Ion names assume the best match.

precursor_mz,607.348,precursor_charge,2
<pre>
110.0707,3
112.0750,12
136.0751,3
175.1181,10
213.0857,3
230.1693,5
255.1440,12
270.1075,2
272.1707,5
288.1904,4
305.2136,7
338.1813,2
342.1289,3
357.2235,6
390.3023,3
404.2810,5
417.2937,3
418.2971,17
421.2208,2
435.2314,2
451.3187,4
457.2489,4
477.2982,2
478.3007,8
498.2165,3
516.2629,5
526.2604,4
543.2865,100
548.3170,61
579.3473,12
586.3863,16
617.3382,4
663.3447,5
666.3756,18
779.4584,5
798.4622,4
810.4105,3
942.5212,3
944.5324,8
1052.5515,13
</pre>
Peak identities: 175.1181 = y1+ +R | 272.1707 = y2+ +P | 435.2314 = y3+ +Y | 548.3170 = y4+ +L | 663.3447 = y5+ +N[+0.9840] | 810.4105 = y6+ +F | 404.2810 = b1+ +[+304.2071]-V | 666.3756 = b3+ +FN[+0.9840] | 779.4584 = b4+ +L | 942.5212 = b5+ +Y | 255.1440 = y2-NH3+ | 136.0751 = imm. Y | 305.2136 = intact tag
Best candidate: [+304.2071]-VFN[+0.9840]LYPR
Estimated probability: 0.99
Theoretical neutral mass: 1212.6827 Da | Explained intensity: 36% | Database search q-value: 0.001 | From protein: Dihydropyrimidinase-related protein 2 (Dpysl2, O08553) | Location: 391-397 | Precursor neutral mass: 1212.681 Da | Order taken from the database: none

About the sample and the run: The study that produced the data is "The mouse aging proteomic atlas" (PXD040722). This sample is of Mus musculus origin. The sample: strain: C57BL/6J; genotype: wild type; mixed in run: ages 6, 15, 24 and 30 months. Enzyme used for proteolysis: trypsin. Run on Orbitrap Fusion Lumos.